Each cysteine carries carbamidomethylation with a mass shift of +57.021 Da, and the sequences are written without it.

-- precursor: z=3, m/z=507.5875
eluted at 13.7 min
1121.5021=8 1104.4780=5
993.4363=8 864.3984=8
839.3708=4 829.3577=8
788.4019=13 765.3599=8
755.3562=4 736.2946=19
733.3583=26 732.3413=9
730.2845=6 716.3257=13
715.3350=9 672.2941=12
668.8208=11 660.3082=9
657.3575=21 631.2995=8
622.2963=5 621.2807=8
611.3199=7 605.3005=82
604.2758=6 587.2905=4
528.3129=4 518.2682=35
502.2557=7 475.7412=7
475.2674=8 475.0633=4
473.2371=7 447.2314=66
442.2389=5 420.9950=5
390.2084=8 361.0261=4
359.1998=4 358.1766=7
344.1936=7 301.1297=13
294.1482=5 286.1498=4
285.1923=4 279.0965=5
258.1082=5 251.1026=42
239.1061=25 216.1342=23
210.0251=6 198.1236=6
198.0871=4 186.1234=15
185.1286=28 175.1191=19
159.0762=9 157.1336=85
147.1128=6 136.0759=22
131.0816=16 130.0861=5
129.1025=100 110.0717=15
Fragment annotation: y1 +R 175.12; y3 +SQ 390.21; y4 +G 447.23; y5 +A 518.27; y6 +S 605.30; y7 +Q 733.36; y8 +M 864.40; y9 +E 993.44; y10 +Q 1121.50; y12++ +SK 668.82; b2 +AL 185.13; b5 +SKQ 528.31; b6 +E 657.36; b7 +M 788.40; y2-NH3 286.15; y6-H2O 587.29; y6-H2O++ 294.15; y7-NH3 716.33; y7-H2O++ 358.18; y10-NH3 1104.48; y12-NH3++ 660.31; a2 157.13; SA-CO internal 131.08; SA internal 159.08; SK-H2O internal 198.12; SK internal 216.13; QE internal 258.11; SKQ internal 344.19; SKQE internal 473.24
Interpretation: ALSKQEMQSAGSQR
Est. probability: 0.99
PTMs: none
Bonds covered: 10 of 13
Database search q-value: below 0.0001
Protein: Heterogeneous nuclear ribonucleoprotein A3 (HNRNPA3, P51991)
Position in protein: 201-214
Order not fixed by the main ion series: A1-L2, S3-K4, S12-Q13

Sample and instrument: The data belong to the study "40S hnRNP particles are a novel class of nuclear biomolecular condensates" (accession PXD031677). Source species: Homo sapiens. Digestion of the proteins employed trypsin.